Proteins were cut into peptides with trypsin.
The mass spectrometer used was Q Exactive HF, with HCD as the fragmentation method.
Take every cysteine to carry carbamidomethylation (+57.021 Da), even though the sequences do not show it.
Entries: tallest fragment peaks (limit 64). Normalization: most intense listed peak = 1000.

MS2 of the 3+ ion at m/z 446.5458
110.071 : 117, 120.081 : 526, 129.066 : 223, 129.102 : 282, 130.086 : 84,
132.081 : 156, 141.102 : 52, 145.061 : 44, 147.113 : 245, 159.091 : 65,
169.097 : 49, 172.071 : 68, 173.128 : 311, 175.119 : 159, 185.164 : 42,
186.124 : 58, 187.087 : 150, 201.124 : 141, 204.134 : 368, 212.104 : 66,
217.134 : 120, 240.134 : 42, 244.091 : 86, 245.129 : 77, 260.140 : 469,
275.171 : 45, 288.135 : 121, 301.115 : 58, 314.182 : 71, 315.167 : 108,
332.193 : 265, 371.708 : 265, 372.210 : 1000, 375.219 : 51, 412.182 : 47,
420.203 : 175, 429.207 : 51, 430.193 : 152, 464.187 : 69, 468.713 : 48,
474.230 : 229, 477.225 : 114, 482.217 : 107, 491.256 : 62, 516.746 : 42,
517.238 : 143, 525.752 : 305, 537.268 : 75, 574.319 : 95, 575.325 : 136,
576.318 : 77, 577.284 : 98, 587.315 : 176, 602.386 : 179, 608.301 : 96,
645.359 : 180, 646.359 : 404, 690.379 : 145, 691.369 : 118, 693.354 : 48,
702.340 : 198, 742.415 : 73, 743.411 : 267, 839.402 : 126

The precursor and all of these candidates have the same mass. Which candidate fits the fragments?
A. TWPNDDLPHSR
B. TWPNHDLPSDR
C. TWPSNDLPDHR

Answer B: TWPNHDLPSDR. b and y ions matched in the spectrum: 6 for A, 9 for B and 4 for C.

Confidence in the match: 99%
What each peak is: 260.140: a2, 525.752: y9++, 474.230: y4, 702.340: y6, 587.315: y5, 420.203: y7++, 175.119: y1, 517.238: y9-NH3++, 839.402: y7, 288.135: b2, 110.071: imm(H), 477.225: y8++, 464.187: internal PNHD, 159.091: imm(W), 468.713: y8-NH3++, 516.746: y9-H2O++